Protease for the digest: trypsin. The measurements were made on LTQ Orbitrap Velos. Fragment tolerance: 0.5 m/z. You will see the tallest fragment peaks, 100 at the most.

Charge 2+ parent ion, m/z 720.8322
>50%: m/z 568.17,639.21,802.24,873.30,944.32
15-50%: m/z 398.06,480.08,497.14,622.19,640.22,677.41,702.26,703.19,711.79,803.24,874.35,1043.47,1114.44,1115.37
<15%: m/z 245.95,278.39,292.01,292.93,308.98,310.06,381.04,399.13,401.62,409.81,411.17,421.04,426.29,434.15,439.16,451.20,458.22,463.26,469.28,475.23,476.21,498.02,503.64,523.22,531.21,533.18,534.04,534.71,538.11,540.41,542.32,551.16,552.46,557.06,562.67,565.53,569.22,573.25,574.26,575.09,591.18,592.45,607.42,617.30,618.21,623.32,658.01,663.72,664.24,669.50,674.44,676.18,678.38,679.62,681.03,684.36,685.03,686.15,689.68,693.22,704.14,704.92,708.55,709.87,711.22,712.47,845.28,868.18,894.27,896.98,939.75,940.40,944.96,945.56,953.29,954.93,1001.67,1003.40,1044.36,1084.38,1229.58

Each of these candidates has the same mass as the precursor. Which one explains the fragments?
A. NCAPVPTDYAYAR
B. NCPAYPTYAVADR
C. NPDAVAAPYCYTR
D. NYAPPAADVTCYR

Answer: C

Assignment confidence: almost certain
Peaks accounted for:
- b3-H2O, 308.98
- b3-NH3, 310.06
- b4-NH3, 381.04
- b4, 398.06
- b4+i, 399.13
- y6²⁺, 401.62
- y3, 439.16
- b5-NH3, 480.08
- b5, 497.14
- b5+i, 498.02
- b6-NH3, 551.16
- b6, 568.17
- b6+i, 569.22
- b7-NH3, 622.19
- b7-NH3+i, 623.32
- b7, 639.21
- b7+i, 640.22
- y12²⁺, 663.72
- p-H2O²⁺, 711.79
- y6, 802.24
- y6+i, 803.24
- y7, 873.30
- y7+i, 874.35
- y8, 944.32
- y9, 1043.47
- y9+i, 1044.36
- y10, 1114.44